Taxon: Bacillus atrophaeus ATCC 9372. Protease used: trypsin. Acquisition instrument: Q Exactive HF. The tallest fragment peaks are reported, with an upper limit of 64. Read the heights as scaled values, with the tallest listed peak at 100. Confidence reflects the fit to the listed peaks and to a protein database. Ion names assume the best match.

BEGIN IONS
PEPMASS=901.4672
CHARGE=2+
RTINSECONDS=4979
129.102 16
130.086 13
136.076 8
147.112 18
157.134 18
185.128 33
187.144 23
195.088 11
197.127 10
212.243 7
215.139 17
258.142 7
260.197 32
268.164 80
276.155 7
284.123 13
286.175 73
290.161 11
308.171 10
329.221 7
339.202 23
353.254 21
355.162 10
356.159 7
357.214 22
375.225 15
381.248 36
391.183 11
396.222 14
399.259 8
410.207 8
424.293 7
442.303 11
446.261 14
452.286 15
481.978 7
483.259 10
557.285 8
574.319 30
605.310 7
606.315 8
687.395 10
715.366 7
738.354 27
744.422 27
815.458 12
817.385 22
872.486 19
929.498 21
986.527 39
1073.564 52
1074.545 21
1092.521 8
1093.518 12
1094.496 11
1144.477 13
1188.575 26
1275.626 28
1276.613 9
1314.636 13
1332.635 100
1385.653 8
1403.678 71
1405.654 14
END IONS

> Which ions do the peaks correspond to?
y1+ +K = 147.112, y2+ +L = 260.197, y3+ +D = 375.225, y4+ +A = 446.261, y5+ +Q = 574.319, y6+ +I = 687.395, y7+ +G = 744.422, y8+ +A = 815.458, y9+ +G = 872.486, y10+ +G = 929.498, y11+ +G = 986.527, y12+ +S = 1073.564, y13+ +D = 1188.575, y14+ +S = 1275.626, y15+ +G = 1332.635, y16+ +A = 1403.678, b2+ +AL = 185.128, b3+ +T = 286.175, b4+ +I = 399.259, y1-H2O+ = 129.102, y1-NH3+ = 130.086, y3-H2O+ = 357.214, y5-NH3+ = 557.285, y15-H2O+ = 1314.636, y16-H2O+ = 1385.653, b3-H2O+ = 268.164, b4-H2O+ = 381.248, b5-H2O+ = 452.286, a2+ = 157.134, LT-CO internal = 187.144, LT-H2O internal = 197.127, LT internal = 215.139

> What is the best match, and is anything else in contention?
ALTIAGSDSGGGAGIQADLK [high, 99%]

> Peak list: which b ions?
b2, b3 and b4.

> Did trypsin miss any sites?
Missed cleavages: none.

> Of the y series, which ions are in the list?
y1, y2, y3, y4, y5, y6, y7, y8, y9, y10, y11, y12, y13, y14, y15 and y16.